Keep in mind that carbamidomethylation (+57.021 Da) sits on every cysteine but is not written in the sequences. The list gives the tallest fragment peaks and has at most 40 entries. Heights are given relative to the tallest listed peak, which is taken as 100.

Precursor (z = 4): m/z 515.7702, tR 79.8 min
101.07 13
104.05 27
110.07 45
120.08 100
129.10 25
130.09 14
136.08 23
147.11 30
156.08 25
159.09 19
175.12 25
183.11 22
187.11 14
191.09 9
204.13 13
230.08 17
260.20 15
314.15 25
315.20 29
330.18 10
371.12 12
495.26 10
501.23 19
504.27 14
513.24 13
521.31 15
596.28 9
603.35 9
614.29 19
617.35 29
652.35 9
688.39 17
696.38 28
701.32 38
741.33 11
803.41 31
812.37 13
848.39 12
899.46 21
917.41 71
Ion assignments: y1 +K = 147.11; y11++ = 696.38; b5 = 501.23; y1-H2O = 129.10; y1-NH3 = 130.09; y7-NH3 = 899.46; b15-NH3++ = 803.41; immonium Q = 101.07; immonium H = 110.07; immonium Y = 136.08
Possible sequences:
1. LGQSDPAPLQHHVEIYQK | 0.60
2. anything else | 0.40

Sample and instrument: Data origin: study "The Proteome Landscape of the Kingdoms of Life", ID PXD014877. The sample: organism: Gallus gallus; fraction: high-pH fraction 7. Peptides were produced with trypsin as the protease. Instrument: Q Exactive, HCD.